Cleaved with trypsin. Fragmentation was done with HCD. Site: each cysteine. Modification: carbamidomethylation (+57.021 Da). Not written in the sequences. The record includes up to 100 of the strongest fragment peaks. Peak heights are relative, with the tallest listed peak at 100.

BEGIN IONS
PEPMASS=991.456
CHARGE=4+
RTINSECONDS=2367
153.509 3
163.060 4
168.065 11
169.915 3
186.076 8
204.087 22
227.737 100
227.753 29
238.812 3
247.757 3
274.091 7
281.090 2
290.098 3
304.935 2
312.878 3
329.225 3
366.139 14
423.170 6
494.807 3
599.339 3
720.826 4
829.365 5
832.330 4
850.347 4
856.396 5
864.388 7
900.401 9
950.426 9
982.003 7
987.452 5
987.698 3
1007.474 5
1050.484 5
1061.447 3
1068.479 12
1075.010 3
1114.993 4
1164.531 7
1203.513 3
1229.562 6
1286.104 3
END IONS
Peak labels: b3 (290.10), y14++ (720.83), b9-H2O (832.33), b9 (850.35), y8 (856.40), y17++ (864.39), y19++ (950.43), y21++ (1050.48), b11-H2O (1061.45), y10 (1068.48), y22++ (1114.99), y23++ (1164.53)
Likeliest peptide: SSDASSESVQTVSQIEVESLTAASESADVPDHTNANSGR
Estimated probability: 90%
Matched intensity: 20%
Backbone bonds with an ion: 10 of 38
Neutral mass: 3961.795 Da